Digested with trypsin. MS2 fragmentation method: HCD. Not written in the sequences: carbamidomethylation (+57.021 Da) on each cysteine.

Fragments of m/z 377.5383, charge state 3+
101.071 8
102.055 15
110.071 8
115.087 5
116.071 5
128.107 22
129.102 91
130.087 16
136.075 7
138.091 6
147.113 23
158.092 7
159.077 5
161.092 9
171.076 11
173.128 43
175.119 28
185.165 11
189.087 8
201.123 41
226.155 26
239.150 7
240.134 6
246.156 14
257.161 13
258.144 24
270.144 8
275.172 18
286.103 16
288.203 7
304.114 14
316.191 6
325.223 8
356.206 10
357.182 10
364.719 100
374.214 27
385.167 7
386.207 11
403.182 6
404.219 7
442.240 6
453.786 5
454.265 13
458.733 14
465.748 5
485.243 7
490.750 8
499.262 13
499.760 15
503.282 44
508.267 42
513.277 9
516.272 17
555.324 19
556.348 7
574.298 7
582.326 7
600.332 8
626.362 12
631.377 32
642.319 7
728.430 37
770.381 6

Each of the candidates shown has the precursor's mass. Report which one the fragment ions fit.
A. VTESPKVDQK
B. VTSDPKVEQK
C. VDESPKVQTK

Select B (VTSDPKVEQK). Matching the b and y ions to the spectrum gives 6 for A, 12 for B and 2 for C.

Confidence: 99%
Annotation:
* 147.11 = y1
* 275.17 = y2
* 138.09 = y2^2
* 503.28 = y4
* 631.38 = y5
* 316.19 = y5^2
* 728.43 = y6
* 364.72 = y6^2
* 465.75 = y8^2
* 516.27 = y9^2
* 201.12 = b2
* 403.18 = b4
* 129.10 = y1-18
* 130.09 = y1-17
* 257.16 = y2-18
* 258.14 = y2-17
* 386.21 = y3-18
* 356.21 = y6-17^2
* 270.14 = b3-18
* 173.13 = a2
* 161.09 = int. TS-28
* 171.08 = int. TS-18
* 189.09 = int. TS
* 226.16 = int. PK
* 286.10 = int. TSD-18
* 304.11 = int. TSD
* 325.22 = int. PKV
* 454.27 = int. PKVE
* 582.33 = int. PKVEQ
* 101.07 = immonium Q
* 102.06 = immonium E